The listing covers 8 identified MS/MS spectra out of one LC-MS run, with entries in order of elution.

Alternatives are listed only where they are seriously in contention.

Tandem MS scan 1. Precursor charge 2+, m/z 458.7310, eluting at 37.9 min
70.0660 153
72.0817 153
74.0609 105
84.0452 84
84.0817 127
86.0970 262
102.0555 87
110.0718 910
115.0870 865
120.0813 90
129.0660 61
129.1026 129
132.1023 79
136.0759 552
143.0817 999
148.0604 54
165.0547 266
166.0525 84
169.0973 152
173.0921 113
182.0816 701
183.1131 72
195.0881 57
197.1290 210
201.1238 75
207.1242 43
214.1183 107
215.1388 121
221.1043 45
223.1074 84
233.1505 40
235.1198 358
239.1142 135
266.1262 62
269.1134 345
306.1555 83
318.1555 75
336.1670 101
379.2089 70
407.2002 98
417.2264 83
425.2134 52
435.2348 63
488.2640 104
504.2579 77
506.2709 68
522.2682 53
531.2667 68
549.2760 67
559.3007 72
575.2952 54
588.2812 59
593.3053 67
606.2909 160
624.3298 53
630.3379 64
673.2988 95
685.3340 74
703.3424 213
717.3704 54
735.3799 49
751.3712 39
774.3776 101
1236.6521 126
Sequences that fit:
1) AAAPHTVSY: 0.99
Neutral mass: 915.447 Da
Fragment matches:
* 70.0660 = imm(P)
* 72.0817 = imm(V)
* 74.0609 = imm(T)
* 110.0718 = imm(H)
* 115.0870 = a2
* 136.0759 = imm(Y)
* 143.0817 = b2
* 169.0973 = internal AP
* 182.0816 = y1
* 183.1131 = internal TV-H2O
* 201.1238 = internal TV
* 207.1242 = internal PH-CO
* 214.1183 = b3
* 221.1043 = internal HT-H2O
* 235.1198 = internal PH
* 239.1142 = internal HT
* 269.1134 = y2
* 306.1555 = internal APH
* 318.1555 = internal PHT-H2O
* 336.1670 = internal PHT
* 425.2134 = internal HTVS
* 435.2348 = internal PHTV
* 522.2682 = internal PHTVS
* 531.2667 = b6-H2O
* 549.2760 = b6
* 588.2812 = y5-H2O
* 606.2909 = y5
* 630.3379 = b7-H2O
* 685.3340 = y6-H2O
* 703.3424 = y6
* 717.3704 = b8-H2O
* 735.3799 = b8
* 774.3776 = y7

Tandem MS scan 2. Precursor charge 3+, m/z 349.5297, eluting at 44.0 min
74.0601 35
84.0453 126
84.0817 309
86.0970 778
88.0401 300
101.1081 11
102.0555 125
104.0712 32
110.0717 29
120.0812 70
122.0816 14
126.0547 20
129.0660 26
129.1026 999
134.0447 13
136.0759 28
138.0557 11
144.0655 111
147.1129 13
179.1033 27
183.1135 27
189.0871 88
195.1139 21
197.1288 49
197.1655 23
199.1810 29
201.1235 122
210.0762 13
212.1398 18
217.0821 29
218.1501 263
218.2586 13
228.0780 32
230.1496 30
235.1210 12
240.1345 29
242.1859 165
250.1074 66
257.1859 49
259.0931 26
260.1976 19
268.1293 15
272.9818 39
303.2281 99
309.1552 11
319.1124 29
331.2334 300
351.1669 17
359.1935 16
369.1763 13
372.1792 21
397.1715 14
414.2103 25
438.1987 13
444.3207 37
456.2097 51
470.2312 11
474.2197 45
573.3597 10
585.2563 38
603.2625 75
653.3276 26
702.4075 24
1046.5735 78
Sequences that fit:
1) DTKEEILKA: 0.99
Neutral mass: 1045.567 Da
Fragment matches:
* 74.0601 = imm(T)
* 84.0453 = imm(E-H2O)
* 84.0817 = imm(K-NH3)
* 86.0970 = imm(L/I)
* 88.0401 = a1
* 101.1081 = imm(K)
* 102.0555 = imm(E)
* 189.0871 = a2
* 201.1235 = y2-NH3
* 212.1398 = internal TK-H2O
* 217.0821 = b2
* 218.1501 = y2
* 230.1496 = internal TK
* 242.1859 = internal LK
* 259.0931 = internal EE
* 331.2334 = y3
* 359.1935 = internal TKE
* 372.1792 = internal EEI
* 444.3207 = y4
* 456.2097 = b4-H2O
* 474.2197 = b4
* 573.3597 = y5
* 585.2563 = b5-H2O
* 603.2625 = b5
* 702.4075 = y6
* 1046.5735 = p

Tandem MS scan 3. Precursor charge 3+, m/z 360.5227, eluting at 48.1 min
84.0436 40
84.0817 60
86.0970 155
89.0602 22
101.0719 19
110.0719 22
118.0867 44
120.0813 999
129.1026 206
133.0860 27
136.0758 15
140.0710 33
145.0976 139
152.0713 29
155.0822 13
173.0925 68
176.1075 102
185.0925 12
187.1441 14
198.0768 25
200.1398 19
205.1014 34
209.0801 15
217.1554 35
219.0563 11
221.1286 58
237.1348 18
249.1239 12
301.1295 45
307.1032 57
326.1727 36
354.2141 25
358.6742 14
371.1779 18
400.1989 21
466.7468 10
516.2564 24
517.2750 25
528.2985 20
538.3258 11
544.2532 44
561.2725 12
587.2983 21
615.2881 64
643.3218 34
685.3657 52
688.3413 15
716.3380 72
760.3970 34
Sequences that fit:
1) FTADKYHVV: 0.99
Neutral mass: 1078.546 Da
Fragment matches:
* 84.0817 = imm(K-NH3)
* 110.0719 = imm(H)
* 118.0867 = y1
* 120.0813 = imm(F)
* 136.0758 = imm(Y)
* 145.0976 = internal TA-CO
* 155.0822 = internal TA-H2O
* 173.0925 = internal TA
* 217.1554 = y2
* 221.1286 = a2
* 237.1348 = internal HV
* 249.1239 = b2
* 301.1295 = internal YH
* 354.2141 = y3
* 400.1989 = internal YHV
* 466.7468 = y8(2+)
* 517.2750 = y4
* 544.2532 = internal DKYH
* 760.3970 = y6

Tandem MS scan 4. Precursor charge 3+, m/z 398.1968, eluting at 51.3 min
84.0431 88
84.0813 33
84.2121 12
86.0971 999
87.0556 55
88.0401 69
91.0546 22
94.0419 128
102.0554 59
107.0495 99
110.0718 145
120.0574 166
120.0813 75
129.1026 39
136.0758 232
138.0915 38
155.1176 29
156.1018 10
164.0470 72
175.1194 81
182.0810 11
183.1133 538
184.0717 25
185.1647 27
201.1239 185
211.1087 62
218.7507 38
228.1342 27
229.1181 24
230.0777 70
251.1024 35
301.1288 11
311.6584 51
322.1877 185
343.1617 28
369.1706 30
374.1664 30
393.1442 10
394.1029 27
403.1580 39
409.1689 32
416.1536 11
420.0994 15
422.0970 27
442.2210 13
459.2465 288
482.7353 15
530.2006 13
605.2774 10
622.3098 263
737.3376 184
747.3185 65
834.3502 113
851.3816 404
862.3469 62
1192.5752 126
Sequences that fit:
1) EVINDYHFR: 0.99
Neutral mass: 1191.569 Da
Fragment matches:
* 84.0431 = imm(E-H2O)
* 86.0971 = imm(L/I)
* 87.0556 = imm(N)
* 88.0401 = imm(D)
* 102.0554 = a1
* 110.0718 = imm(H)
* 120.0813 = imm(F)
* 136.0758 = imm(Y)
* 175.1194 = y1
* 201.1239 = a2
* 211.1087 = b2-H2O
* 228.1342 = internal IN
* 229.1181 = b2
* 230.0777 = internal ND
* 301.1288 = internal YH
* 311.6584 = y4(2+)
* 322.1877 = y2
* 343.1617 = internal IND
* 369.1706 = y5(2+)
* 416.1536 = internal DYH
* 442.2210 = y3-NH3
* 459.2465 = y3
* 482.7353 = y7(2+)
* 530.2006 = internal NDYH
* 605.2774 = y4-NH3
* 622.3098 = y4
* 737.3376 = y5
* 834.3502 = y6-NH3
* 851.3816 = y6
* 1192.5752 = p

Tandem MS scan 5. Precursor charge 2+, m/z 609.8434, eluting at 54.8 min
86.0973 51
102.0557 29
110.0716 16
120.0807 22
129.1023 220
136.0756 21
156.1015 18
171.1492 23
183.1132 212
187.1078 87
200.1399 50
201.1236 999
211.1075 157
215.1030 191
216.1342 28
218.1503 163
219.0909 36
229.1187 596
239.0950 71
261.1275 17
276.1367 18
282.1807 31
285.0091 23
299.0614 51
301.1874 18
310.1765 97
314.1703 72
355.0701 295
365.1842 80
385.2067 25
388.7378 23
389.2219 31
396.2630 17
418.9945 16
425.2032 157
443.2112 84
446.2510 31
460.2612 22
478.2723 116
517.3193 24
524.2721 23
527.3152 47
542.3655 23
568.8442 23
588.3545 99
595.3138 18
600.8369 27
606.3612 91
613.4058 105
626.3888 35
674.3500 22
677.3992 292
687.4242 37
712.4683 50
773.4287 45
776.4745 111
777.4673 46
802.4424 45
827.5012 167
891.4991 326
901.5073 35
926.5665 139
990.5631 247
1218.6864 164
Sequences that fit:
1) EVVDVAKLM(+15.99)KA: 0.99
Neutral mass: 1217.672 Da
Fragment matches:
* 86.0973 = imm(L/I)
* 102.0557 = a1
* 187.1078 = internal VD-CO
* 200.1399 = y2-H2O
* 201.1236 = a2
* 211.1075 = b2-H2O
* 215.1030 = internal VD
* 218.1503 = y2
* 229.1187 = b2
* 261.1275 = internal LM(+15.99)
* 276.1367 = internal M(+15.99)K
* 301.1874 = y3-CH4SO
* 310.1765 = b3-H2O
* 314.1703 = internal VVD
* 365.1842 = y3
* 385.2067 = internal VDVA
* 388.7378 = y7(2+)
* 389.2219 = internal KLM(+15.99)
* 425.2032 = b4-H2O
* 443.2112 = b4
* 446.2510 = y8(2+)
* 460.2612 = y4-H2O
* 478.2723 = y4
* 517.3193 = internal KLM(+15.99)K
* 524.2721 = b5-H2O
* 542.3655 = y5-CH4SO
* 595.3138 = b6-H2O
* 600.8369 = p-H2O(2+)
* 606.3612 = y5
* 613.4058 = y6-CH4SO
* 677.3992 = y6
* 712.4683 = y7-CH4SO
* 776.4745 = y7
* 827.5012 = y8-CH4SO
* 891.4991 = y8
* 926.5665 = y9-CH4SO
* 990.5631 = y9

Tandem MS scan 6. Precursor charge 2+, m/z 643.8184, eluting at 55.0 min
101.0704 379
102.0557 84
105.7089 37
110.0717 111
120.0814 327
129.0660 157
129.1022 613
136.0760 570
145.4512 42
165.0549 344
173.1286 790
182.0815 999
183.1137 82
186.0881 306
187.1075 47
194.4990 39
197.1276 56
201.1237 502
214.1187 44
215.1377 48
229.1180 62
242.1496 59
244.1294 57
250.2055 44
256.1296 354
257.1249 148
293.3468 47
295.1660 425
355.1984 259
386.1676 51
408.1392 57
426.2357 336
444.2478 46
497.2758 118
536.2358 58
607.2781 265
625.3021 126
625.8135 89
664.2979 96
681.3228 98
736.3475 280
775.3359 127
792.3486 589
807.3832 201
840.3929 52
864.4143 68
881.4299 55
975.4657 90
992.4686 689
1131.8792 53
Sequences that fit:
1) TVKDYEAGQLY: 0.99
Neutral mass: 1285.622 Da
Fragment matches:
* 101.0704 = imm(Q)
* 102.0557 = imm(E)
* 129.0660 = internal AG
* 136.0760 = imm(Y)
* 173.1286 = a2
* 182.0815 = y1
* 183.1137 = b2-H2O
* 186.0881 = internal GQ
* 201.1237 = b2
* 242.1496 = internal QL
* 244.1294 = internal KD
* 257.1249 = internal AGQ
* 295.1660 = y2
* 386.1676 = internal EAGQ
* 408.1392 = internal DYE
* 426.2357 = b4-H2O
* 444.2478 = b4
* 536.2358 = internal KDYE
* 736.3475 = b6
* 807.3832 = b7
* 864.4143 = b8
* 992.4686 = b9

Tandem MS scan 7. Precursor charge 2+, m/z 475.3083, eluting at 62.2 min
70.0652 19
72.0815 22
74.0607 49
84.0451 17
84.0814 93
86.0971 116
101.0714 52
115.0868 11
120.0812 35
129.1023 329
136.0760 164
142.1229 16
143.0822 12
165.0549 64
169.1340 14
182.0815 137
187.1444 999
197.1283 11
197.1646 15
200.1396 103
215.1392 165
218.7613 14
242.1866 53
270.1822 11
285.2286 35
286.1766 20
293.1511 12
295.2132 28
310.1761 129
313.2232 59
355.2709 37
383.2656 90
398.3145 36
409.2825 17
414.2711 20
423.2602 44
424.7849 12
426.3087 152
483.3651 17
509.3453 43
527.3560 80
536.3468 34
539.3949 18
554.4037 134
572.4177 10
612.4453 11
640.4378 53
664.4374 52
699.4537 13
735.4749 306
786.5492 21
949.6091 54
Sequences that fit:
1) TIAKLIKY: 0.99
Neutral mass: 948.602 Da
Fragment matches:
* 74.0607 = a1
* 84.0814 = imm(K-NH3)
* 86.0971 = imm(L/I)
* 136.0760 = imm(Y)
* 182.0815 = y1
* 187.1444 = a2
* 197.1283 = b2-H2O
* 200.1396 = internal AK
* 215.1392 = b2
* 242.1866 = internal KL
* 286.1766 = b3
* 293.1511 = y2-NH3
* 310.1761 = y2
* 313.2232 = internal IAK
* 355.2709 = internal KLI
* 414.2711 = b4
* 423.2602 = y3
* 424.7849 = y7(2+)
* 426.3087 = internal IAKL
* 483.3651 = internal KLIK
* 509.3453 = b5-H2O
* 527.3560 = b5
* 536.3468 = y4
* 612.4453 = a6
* 640.4378 = b6
* 664.4374 = y5
* 735.4749 = y6
* 949.6091 = p

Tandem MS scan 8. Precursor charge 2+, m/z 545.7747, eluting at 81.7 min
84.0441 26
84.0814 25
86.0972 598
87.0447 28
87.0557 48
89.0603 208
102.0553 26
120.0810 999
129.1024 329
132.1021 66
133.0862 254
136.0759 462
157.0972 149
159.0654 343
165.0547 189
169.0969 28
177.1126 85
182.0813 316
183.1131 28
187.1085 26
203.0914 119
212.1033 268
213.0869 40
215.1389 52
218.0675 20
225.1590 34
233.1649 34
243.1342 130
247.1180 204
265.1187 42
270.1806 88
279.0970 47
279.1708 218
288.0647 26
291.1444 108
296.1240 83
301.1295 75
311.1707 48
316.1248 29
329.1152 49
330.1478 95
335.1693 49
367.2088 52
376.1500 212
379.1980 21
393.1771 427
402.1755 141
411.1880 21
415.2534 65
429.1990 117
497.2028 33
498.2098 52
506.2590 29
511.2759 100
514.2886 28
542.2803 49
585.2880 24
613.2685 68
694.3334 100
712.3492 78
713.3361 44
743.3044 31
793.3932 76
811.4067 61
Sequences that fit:
1) GVLEADLPNY: 0.99
Neutral mass: 1089.535 Da
Fragment matches:
* 84.0441 = imm(E-H2O)
* 86.0972 = imm(L/I)
* 87.0557 = imm(N)
* 102.0553 = imm(E)
* 129.1024 = a2
* 136.0759 = imm(Y)
* 157.0972 = b2
* 182.0813 = y1
* 270.1806 = b3
* 279.0970 = y2-NH3
* 296.1240 = y2
* 376.1500 = y3-NH3
* 393.1771 = y3
* 429.1990 = internal LEAD
* 506.2590 = y4
* 585.2880 = b6

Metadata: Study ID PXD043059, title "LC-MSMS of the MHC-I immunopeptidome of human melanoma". Sample species: Homo sapiens. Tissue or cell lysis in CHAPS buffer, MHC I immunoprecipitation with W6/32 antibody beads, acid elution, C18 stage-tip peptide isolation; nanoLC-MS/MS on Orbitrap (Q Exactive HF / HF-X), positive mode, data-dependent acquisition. The spectra come from peptides that were not subjected to protease digestion.